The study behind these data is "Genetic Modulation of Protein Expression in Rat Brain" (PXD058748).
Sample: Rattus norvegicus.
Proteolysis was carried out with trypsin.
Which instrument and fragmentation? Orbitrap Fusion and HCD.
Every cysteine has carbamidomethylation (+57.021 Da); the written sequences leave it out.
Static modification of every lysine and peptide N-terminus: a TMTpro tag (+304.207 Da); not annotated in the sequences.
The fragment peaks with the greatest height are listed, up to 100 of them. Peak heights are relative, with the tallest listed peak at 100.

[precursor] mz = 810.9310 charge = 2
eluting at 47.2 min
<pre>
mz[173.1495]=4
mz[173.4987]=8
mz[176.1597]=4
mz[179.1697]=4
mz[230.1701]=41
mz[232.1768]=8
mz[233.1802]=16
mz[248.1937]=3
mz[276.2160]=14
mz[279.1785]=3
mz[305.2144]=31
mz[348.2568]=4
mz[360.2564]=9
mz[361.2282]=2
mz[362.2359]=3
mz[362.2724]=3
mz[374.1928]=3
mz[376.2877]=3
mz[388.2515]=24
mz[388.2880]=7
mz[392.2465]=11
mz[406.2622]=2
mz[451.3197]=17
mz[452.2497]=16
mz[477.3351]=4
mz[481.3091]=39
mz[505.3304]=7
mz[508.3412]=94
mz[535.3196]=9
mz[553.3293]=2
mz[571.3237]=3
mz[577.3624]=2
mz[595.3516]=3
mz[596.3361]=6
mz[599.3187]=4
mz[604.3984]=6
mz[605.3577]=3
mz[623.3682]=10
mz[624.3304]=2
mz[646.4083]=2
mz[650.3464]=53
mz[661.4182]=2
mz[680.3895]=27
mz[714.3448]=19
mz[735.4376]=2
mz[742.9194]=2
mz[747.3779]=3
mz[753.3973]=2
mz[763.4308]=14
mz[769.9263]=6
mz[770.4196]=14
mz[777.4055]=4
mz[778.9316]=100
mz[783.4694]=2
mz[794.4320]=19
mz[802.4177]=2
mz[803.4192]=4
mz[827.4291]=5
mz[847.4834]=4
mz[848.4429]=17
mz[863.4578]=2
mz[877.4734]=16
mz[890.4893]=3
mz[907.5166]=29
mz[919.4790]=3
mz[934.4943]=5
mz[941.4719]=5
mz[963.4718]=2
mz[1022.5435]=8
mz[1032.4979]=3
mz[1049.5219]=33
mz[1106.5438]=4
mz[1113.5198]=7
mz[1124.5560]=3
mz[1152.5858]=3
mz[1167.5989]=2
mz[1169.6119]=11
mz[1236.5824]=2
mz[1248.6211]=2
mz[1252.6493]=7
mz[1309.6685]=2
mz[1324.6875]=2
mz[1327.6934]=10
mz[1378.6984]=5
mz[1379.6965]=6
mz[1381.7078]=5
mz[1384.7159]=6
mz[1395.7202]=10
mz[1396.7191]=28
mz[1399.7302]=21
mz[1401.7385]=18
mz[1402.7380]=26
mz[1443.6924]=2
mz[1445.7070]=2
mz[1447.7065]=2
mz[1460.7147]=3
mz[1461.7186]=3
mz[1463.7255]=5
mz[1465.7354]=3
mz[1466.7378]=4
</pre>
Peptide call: M(ox)FDLNGDGK
Certainty: 99%
Modified residues: oxidation on M1 | Monoisotopic mass: 1619.8474 Da | Intensity explained: 53% | Backbone bonds with an ion: 8 of 8 | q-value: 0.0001 | Protein match: Calretinin (Calb2, P47728) | Residues: 162-170 | Organism: Rattus norvegicus | Stretches of unproven order: none
Fragment assignments:
y1 +K: 451.3197
y2 +G: 508.3412
y3 +D: 623.3682
y4 +G: 680.3895
y5 +N: 794.4320
y6 +L: 907.5166
y7 +D: 1022.5435
y8 +F: 1169.6119
b1 +M(ox): 452.2497
b2 +F: 599.3187
b3 +D: 714.3448
b4 +L: 827.4291
b5 +N: 941.4719
b7 +GD: 1113.5198
y3-H2O: 605.3577
y5-NH3: 777.4055
y6-NH3: 890.4893
y8-NH3: 1152.5858
b2-CH4SO: 535.3196
b3-CH4SO: 650.3464
b4-CH4SO: 763.4308
b5-CH4SO: 877.4734
b6-CH4SO: 934.4943
b7-CH4SO: 1049.5219
b8-CH4SO: 1106.5438
a2: 571.3237
p-CH4SO++: 778.9316
p-NH3++: 802.4177
tag ion: 305.2144